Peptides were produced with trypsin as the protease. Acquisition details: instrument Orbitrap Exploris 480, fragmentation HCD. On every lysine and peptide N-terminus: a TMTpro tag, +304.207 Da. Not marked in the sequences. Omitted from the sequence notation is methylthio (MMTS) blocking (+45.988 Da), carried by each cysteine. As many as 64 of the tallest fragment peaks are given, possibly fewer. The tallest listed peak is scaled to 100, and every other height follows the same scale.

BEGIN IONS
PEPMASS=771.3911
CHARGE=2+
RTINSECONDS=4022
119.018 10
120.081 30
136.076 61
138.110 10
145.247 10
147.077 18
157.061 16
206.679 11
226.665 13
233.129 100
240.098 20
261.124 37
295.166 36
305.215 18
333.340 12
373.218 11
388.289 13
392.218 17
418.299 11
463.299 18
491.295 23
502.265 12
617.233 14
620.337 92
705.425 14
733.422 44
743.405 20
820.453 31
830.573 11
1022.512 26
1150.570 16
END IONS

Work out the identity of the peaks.
y2: 295.17
y3: 392.22
b1: 491.30
b2: 620.34
b3: 733.42
b4: 820.45
b6: 1022.51
b7: 1150.57
y4-H2O: 502.27
a1: 463.30
a3: 705.43
int(PY-CO): 233.13
int(PY): 261.12
immonium Y: 136.08
intact tag: 305.22

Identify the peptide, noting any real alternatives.
WELSSDQPYL (0.99)

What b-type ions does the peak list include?
b1, b2, b3, b4, b6 and b7.

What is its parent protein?
NADH dehydrogenase [ubiquinone] 1 alpha subcomplex subunit 7 (NDUFA7, O95182), residues 104 to 113.